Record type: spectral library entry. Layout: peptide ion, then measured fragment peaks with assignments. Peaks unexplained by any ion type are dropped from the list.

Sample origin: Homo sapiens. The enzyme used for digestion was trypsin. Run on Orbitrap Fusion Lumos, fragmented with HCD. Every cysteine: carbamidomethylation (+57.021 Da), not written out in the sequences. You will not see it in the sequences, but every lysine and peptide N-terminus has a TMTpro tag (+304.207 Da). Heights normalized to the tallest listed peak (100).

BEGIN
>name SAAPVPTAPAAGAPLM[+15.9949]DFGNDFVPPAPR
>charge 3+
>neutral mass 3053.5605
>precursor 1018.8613
#mass/charge, intensity [%], Ion
141.102, 4, int. AP-CO
169.097, 6, int. AP
175.119, 3, y1
240.134, 6, int. AAP
252.134, 9, int. PTA-H2O
266.150, 3, int. PPA
270.145, 3, int. PTA
272.171, 8, y2
297.155, 8, int. PAAG
358.179, 4, int. PLM[+15.9949]
368.193, 6, int. PAAGA
392.247, 5, b1
440.262, 4, y4
463.284, 8, b2
473.206, 5, int. PLM[+15.9949]D
520.288, 6, y5-NH3
534.321, 36, b3
537.314, 100, y5
631.374, 5, b4
636.383, 3, y6
702.448, 10, a5
730.443, 77, b5
783.452, 5, y7
928.543, 10, b7
981.569, 4, b8-H2O
999.580, 27, b8
1069.542, 7, y10
1216.610, 9, y11
1295.727, 3, b12
1331.639, 7, y12
1366.766, 8, b13
1414.676, 4, y13-CH4SO
1624.812, 21, y15-CH4SO
1688.809, 9, y15
1689.812, 12, y15 isotope
1752.867, 3, y17-CH4SO
1753.871, 5, y17-CH4SO isotope
END
Reliability: near certain, 98%